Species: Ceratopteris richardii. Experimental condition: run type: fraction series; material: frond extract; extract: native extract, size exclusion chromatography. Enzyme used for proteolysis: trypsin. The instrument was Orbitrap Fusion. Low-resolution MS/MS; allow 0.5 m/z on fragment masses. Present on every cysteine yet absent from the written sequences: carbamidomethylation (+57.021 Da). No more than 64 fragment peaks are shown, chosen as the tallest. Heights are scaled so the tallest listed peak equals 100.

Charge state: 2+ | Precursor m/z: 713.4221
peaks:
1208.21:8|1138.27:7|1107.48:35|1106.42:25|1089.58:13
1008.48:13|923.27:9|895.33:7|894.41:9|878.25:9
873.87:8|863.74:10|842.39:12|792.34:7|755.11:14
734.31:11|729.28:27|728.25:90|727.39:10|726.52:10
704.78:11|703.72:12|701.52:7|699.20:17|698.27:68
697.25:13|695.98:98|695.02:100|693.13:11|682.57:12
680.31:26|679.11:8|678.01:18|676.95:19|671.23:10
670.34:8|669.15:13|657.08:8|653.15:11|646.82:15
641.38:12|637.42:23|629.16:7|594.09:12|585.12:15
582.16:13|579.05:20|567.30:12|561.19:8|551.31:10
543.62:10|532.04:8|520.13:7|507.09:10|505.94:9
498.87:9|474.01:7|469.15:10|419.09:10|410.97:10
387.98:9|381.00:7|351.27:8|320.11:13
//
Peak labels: 320.11 is y3, 419.09 is y4, 532.04 is y5, 585.12 is b6, 680.31 is b7-18, 698.27 is b7, 699.20 is b7 M+1, 728.25 is y7, 729.28 is y7 M+1, 894.41 is b9, 1106.42 is b11
Proposed peptide: ALGIETIPVLVGPF
Confidence: 75%
Neutral mass: 1424.830 Da